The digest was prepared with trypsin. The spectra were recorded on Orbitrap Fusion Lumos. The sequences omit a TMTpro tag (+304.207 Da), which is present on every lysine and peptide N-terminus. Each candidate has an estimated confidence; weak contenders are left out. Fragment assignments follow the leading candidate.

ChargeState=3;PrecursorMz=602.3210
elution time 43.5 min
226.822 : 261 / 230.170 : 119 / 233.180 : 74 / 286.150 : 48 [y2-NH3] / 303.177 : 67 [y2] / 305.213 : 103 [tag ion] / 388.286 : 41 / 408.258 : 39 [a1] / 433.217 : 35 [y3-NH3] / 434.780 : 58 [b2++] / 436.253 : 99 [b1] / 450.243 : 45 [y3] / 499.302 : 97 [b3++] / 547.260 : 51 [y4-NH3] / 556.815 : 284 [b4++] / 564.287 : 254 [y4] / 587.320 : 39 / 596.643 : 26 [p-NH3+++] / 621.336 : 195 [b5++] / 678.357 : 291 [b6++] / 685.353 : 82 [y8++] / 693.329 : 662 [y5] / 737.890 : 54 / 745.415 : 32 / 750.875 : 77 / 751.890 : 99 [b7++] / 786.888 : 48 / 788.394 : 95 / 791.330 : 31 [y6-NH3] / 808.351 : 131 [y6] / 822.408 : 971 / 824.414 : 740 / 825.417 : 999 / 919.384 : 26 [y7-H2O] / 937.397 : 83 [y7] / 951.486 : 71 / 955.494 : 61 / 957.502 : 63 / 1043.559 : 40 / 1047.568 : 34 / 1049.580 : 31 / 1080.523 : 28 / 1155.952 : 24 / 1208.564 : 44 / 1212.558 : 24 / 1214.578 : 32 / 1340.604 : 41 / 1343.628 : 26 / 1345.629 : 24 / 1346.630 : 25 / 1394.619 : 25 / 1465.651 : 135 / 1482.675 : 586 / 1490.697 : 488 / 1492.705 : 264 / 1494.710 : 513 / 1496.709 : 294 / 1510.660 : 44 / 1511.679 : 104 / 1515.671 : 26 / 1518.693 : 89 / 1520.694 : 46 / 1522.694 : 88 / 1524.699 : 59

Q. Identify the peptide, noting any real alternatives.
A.
1. MKEDENFQR, probability 99%